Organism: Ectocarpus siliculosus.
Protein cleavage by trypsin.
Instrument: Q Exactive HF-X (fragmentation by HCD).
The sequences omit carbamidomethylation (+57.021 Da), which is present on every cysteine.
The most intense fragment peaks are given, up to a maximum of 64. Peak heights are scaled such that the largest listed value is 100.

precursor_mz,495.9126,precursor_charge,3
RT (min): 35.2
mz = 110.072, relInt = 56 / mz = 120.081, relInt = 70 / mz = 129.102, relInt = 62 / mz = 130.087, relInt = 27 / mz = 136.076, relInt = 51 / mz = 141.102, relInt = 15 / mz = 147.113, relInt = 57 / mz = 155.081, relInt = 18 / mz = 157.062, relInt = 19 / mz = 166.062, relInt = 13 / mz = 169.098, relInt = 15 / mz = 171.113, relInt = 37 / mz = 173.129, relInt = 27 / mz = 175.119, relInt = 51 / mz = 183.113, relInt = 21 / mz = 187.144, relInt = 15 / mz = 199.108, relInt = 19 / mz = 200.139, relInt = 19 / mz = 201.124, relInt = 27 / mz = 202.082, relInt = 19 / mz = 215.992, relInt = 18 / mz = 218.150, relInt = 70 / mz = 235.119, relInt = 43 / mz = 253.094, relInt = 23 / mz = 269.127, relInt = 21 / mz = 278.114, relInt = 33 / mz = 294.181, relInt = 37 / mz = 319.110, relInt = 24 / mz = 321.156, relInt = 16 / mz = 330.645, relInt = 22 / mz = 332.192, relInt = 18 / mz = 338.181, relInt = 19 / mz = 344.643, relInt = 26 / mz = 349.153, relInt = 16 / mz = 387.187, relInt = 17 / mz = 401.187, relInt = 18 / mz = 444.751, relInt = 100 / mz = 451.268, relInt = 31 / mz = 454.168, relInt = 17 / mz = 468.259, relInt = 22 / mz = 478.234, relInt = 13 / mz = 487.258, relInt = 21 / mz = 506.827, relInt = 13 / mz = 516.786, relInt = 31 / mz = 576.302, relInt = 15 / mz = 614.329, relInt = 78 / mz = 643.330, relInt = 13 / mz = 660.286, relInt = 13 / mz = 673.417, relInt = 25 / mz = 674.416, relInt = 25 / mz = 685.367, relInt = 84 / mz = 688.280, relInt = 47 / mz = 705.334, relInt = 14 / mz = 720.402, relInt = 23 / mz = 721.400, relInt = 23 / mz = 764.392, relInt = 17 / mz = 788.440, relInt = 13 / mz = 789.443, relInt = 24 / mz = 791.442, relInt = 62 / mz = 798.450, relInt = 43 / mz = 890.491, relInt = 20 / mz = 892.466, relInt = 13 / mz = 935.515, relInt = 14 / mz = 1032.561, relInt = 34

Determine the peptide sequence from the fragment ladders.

Neutral mass 1484.716 Da (precursor m/z 495.9126, 3+).

y ions: C-terminus first, starting mass water plus a proton (19.018):
y1 175.119: +156.101 = R
y2 338.181: +163.062 = Y
y3 451.268: +113.087 = L/I
y4 614.329: +163.061 = Y
y5 685.367: +71.038 = A
y6 798.450: +113.083 = L/I
y7 935.515: +137.065 = H
y8 1032.561: +97.046 = P
Step from the final y ion to the whole peptide (MH+): 453.16 = a gap of unknown composition

We read the b series from the N-terminus, starting from a proton (1.007):
b2 202.082: +201.075 = a mass that would fit N + S
b4 454.168: +252.086 = a mass that would fit D + H
b6 688.280: +234.112 = a mass that would fit A + Y, or F + S, or H + P

Partial sequence: (201.075 Da)(252.086 Da)PHLAYLYR. L is written for L/I.

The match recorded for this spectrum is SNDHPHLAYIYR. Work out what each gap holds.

The gap of 201.075 is SN, calculated 201.075.
The gap of 252.086 is DH, calculated 252.086.
Total: 1484.716 Da calculated, 1484.716 Da from the precursor.

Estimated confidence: almost certain, 99%
Annotation: {"110.072": "imm H", "136.076": "imm Y", "175.119": "y1", "202.082": "b2", "321.156": "y2-NH3", "338.181": "y2", "344.643": "b6 2+", "401.187": "b7 2+", "451.268": "y3", "454.168": "b4", "468.259": "y7 2+", "516.786": "y8 2+", "614.329": "y4", "660.286": "a6", "685.367": "y5", "688.280": "b6", "798.450": "y6", "935.515": "y7", "1032.561": "y8"}